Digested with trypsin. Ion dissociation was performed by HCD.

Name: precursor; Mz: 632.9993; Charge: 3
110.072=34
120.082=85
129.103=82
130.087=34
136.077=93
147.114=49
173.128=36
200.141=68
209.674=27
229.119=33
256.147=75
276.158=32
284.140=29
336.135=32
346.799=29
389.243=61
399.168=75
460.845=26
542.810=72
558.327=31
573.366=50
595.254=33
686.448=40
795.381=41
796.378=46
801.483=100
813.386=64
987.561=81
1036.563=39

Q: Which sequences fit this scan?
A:
* KYM(ox)SSLSPWDLAILEK (almost certain)

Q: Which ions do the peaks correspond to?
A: [(801.483, "y7"), (136.077, "imm. Y"), (129.103, "y1-H2O"), (987.561, "y8"), (399.168, "internal PWD"), (256.147, "internal PW-CO"), (542.810, "y9++"), (813.386, "b7"), (389.243, "y3"), (573.366, "y5"), (147.114, "y1"), (795.381, "b7-H2O"), (686.448, "y6"), (130.087, "y1-NH3"), (229.119, "internal DL"), (595.254, "b5-H2O"), (276.158, "y2"), (284.140, "internal PW")]

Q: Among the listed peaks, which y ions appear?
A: y1, y2, y3, y5, y6, y7, y8 and y9.

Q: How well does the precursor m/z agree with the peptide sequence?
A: Against the calculated m/z of 632.9974, the error is +3.0 ppm.

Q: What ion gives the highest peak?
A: That's y7 at m/z 801.483, in other words the last 7 residues (DLAILEK), charge 1+.

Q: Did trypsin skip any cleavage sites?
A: 1 left uncut: after K1.